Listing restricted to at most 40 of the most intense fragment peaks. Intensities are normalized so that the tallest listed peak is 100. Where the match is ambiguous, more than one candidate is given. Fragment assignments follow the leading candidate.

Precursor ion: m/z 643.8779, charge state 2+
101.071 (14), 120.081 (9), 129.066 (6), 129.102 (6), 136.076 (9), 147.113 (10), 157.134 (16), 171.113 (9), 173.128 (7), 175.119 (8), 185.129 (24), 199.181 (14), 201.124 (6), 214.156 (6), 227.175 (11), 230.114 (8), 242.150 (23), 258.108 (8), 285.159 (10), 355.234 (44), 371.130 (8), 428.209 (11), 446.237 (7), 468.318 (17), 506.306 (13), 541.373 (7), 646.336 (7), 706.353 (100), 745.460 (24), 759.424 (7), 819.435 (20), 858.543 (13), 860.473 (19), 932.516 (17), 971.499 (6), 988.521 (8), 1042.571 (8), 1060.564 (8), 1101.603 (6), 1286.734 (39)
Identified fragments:
m/z 175.119: y1+
m/z 446.237: y4+
m/z 706.353: y6+
m/z 819.435: y7+
m/z 932.516: y8+
m/z 227.175: b2+
m/z 355.234: b3+
m/z 468.318: b4+
m/z 1042.571: y9-H2O+
m/z 199.181: a2+
m/z 214.156: int(LQ-CO)
m/z 242.150: int(LQ)
m/z 101.071: imm. Q
m/z 136.076: imm. Y
Top hit: LLQLLPYPSSR - almost certain, 99%
Modified residues: none
Elemental formula: C60H99N15O16
Monoisotopic mass: 1285.7394 Da
Error: +1.4 ppm
Matched intensity: 50%
Cleavages seen: 6 of 10
Precursor neutral mass: 1285.741 Da
Order not shown by the fragments: P6-Y7, P8-S10

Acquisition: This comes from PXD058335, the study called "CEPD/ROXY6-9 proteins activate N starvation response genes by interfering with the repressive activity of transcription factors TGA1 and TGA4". The sample under study is from Arabidopsis thaliana. Conditions of this sample: strain: Col-0; material: root; treatment: biotin 150 µM, 1 h; extract: streptavidin pull-down of biotinylated proteins. The protease here was trypsin. MS used: Q Exactive HF. Multiply charged fragments may be listed at their singly charged m/z, since the data were charge-deconvoluted.